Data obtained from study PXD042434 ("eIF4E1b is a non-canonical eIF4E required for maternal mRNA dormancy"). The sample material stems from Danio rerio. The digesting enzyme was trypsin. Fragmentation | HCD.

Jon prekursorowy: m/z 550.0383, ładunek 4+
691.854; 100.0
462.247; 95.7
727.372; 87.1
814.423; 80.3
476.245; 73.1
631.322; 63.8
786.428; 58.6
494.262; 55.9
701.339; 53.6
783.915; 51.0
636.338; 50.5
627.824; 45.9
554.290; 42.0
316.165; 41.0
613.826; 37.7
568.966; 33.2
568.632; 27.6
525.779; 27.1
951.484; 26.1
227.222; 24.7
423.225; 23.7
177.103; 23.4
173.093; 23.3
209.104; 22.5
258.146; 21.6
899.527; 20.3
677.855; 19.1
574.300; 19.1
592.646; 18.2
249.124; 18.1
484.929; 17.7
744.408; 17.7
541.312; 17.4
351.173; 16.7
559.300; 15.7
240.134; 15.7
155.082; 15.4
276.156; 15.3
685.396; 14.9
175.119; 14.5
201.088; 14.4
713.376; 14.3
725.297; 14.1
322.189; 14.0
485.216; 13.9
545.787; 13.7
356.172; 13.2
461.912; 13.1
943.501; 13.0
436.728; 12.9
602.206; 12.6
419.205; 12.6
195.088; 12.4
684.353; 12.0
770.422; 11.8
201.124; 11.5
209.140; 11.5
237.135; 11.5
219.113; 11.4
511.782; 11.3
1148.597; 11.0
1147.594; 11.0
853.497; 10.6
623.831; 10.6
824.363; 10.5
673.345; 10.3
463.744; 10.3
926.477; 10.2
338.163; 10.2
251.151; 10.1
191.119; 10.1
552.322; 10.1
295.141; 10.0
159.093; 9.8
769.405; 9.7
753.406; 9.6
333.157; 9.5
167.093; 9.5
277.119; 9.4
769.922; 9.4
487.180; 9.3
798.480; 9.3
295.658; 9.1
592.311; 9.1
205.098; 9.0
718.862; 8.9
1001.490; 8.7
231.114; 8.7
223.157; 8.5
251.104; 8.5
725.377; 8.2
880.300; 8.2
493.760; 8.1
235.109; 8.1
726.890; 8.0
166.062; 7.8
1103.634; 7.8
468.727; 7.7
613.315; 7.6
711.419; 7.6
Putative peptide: FDRPGQLHVGFQALHAFEK
Assignment confidence: 99%
Mass error: +0.6 ppm
Protein: E1 ubiquitin-activating enzyme (uba1, A0A8M2B975)
Residues: 323-341
Protein's organism: Danio rerio
Observed mass: 2196.124 Da
Stretches of unproven order: F1-R3, P4-Q6
Peak labels:
- b12^2+, 691.854
- b13^2+, 727.372
- b7, 814.423
- b8^2+, 476.245
- y5, 631.322
- a7, 786.428
- y4, 494.262
- b6, 701.339
- b14^2+, 783.915
- b11^2+, 627.824
- b10^2+, 554.290
- y5^2+, 316.165
- b15^3+ 13C, 568.966
- b15^3+, 568.632
- b9^2+, 525.779
- b8, 951.484
- y3, 423.225
- int(GF-CO), 177.103
- int(HA), 209.104
- y2-H2O, 258.146
- y10^2+, 574.300
- b16^3+ 13C, 592.646
- int(FE-CO), 249.124
- y6, 744.408
- b6^2+, 351.173
- int(PG), 155.082
- y2, 276.156
- int(ALH), 322.189
- int(HAFE), 485.216
- y9^2+, 545.787
- int(HAF), 356.172
- y12^3+, 461.912
- y8, 943.501
- b3, 419.205
- b18^3+, 684.353
- int(HV-CO), 209.140
- int(HV), 237.135
- int(AF), 219.113
- y10 13C, 1148.597
- y10, 1147.594
- y11^2+, 623.831
- a6, 673.345
- y8-NH3^2+, 463.744
- y8-NH3, 926.477
- int(LH), 251.151
- int(AF-CO), 191.119
- int(GFQ), 333.157
- int(FE), 277.119
- b16^3+, 592.311
- int(GF), 205.098
- b13-NH3^2+, 718.862
- int(LH-CO), 223.157
- a2, 235.109
- y5-H2O, 613.315